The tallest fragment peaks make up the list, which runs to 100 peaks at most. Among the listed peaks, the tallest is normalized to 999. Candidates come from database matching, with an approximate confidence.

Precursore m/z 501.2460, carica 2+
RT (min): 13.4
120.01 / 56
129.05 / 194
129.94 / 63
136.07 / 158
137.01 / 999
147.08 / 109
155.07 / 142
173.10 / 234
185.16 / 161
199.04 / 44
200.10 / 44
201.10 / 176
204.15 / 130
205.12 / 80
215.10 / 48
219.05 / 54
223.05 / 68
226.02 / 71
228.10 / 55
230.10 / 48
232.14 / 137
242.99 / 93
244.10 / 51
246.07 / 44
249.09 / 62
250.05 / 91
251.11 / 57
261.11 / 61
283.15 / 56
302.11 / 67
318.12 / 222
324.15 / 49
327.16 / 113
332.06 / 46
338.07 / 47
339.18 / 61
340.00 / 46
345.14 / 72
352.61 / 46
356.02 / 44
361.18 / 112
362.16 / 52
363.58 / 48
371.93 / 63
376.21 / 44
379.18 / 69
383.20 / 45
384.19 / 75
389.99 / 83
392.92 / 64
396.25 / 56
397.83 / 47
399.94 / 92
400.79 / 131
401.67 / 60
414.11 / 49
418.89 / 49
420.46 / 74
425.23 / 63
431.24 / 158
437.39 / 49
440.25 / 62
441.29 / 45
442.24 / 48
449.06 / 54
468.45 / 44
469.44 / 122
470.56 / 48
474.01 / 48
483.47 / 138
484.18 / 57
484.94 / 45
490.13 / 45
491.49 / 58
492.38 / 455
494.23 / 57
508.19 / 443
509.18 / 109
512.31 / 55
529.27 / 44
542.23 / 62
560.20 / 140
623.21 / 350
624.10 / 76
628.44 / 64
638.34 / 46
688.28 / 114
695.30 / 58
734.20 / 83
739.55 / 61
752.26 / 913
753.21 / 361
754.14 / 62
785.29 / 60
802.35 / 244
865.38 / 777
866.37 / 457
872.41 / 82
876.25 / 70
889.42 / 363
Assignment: K[Label:13C(6)15N(2)]LEDYC[Carbamidomethyl]R[Label:13C(6)15N(4)], very high, 99%
PTMs: a heavy SILAC label on K1, carbamidomethylation on C6 and a heavy SILAC label on R7; Explained intensity: 40%; Protein's organism: Saccharomyces cerevisiae; Residues whose order the peaks leave open: none
Fragment assignments: y5 = 752.26, y6 = 865.38, y6 iso1 = 866.37, parent-H2O(2+) = 492.38, y3 = 508.19, y5 iso1 = 753.21, y4 = 623.21, y1 = 185.16, Y immonium = 136.07, b2-H2O = 232.14, y2-H2O = 327.16, b3-H2O = 361.18, y3 iso1 = 509.18, b2 = 250.05, y4 iso1 = 624.10, y2 = 345.14, b3 = 379.18, b4 = 494.23

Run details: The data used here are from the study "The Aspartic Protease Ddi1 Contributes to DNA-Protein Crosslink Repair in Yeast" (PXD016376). The sample under study is from Saccharomyces cerevisiae. Experimental condition: material: chromatin fraction. Enzymatic digestion was performed using trypsin. The mass spectrometer used was Orbitrap Fusion, with HCD as the fragmentation method. Expect fragment mass errors of up to 0.5 m/z.